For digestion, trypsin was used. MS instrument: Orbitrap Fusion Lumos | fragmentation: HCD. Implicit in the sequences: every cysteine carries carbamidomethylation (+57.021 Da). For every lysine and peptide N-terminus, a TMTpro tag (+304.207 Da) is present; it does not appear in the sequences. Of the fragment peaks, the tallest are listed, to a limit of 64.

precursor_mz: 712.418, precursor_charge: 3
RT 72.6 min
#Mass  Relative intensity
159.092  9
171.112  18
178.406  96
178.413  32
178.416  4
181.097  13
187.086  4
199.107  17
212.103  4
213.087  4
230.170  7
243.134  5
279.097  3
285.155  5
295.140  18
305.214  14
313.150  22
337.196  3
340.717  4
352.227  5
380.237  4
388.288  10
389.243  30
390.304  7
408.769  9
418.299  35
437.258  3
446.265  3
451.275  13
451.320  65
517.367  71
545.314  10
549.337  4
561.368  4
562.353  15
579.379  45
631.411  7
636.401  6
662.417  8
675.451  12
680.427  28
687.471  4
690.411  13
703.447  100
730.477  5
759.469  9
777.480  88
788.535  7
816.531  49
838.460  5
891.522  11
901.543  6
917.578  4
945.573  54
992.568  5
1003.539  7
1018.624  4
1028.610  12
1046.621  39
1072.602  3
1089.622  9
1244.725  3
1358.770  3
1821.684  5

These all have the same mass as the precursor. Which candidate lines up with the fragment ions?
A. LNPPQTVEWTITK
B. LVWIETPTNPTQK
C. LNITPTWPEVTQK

Select B (LVWIETPTNPTQK).

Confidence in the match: 99%
Interpreted peaks: b3 = 703.45; y4 = 777.48; b2 = 517.37; y1 = 451.32; b5 = 945.57; b4 = 816.53; y2 = 579.38; b6 = 1046.62; b1 = 418.30; y4²⁺ = 389.24; y3 = 680.43; int(PTN) = 313.15; int(PTN-H2O) = 295.14; int(TP-CO) = 171.11; int(TP) = 199.11; y2-NH3 = 562.35; whole tag = 305.21; int(TP-H2O) = 181.10; b6-H2O = 1028.61; a3 = 675.45; y5 = 891.52; y7²⁺ = 545.31; y4-H2O = 759.47; immonium W = 159.09; y7 = 1089.62; y3-H2O = 662.42; a1 = 390.30; a4 = 788.54; y6 = 992.57; int(IE) = 243.13; a6 = 1018.62; y4-H2O²⁺ = 380.24; a5 = 917.58; y2-H2O = 561.37; y3²⁺ = 340.72; int(NP) = 212.10; b9 = 1358.77; y5²⁺ = 446.27; y7-NH3 = 1072.60; y5-H2O²⁺ = 437.26; b8 = 1244.73